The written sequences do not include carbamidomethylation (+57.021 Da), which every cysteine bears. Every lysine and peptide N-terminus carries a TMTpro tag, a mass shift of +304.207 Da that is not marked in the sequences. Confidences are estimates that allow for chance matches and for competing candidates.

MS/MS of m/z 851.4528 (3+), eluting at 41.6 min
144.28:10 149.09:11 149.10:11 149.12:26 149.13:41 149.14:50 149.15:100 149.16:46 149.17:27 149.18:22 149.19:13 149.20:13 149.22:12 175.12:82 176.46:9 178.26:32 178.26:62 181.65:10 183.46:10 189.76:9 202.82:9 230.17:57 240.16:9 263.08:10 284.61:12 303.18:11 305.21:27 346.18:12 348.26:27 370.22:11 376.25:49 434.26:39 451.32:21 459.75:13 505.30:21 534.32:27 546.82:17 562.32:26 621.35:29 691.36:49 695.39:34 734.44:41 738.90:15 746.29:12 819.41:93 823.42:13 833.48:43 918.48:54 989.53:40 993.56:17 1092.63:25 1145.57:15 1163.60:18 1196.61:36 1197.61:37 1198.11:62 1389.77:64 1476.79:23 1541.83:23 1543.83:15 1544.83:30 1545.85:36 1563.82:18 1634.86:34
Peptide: EAGEQVASSPAEVAEKADR
Estimated probability: 99%
Modifications: only the fixed ones
Formula: C95[13C]14H180N26[15N]4O39
Precursor error: -0.4 ppm
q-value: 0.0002
Organism: Mus musculus
Precursor neutral mass: 2551.337 Da
Residues whose order the peaks leave open: P10-E12, A14-D18
Labelled peaks:
175.12: y1
305.21: tag ion
434.26: b1
505.30: b2
534.32: a3
546.82: y7²⁺
562.32: b3
691.36: b4
695.39: y10²⁺
738.90: y11²⁺
819.41: b5
918.48: b6
989.53: b7
993.56: y6
1092.63: y7
1145.57: b9-H2O
1163.60: b9
1389.77: y10
1476.79: y11
1563.82: y12
1634.86: y13

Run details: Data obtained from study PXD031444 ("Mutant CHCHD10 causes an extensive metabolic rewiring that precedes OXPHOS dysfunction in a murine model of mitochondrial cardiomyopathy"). Species sampled: Mus musculus. Sample conditions: material: heart. Peptides were generated by digestion with trypsin. Instrument: Orbitrap Fusion Lumos (fragmentation by HCD).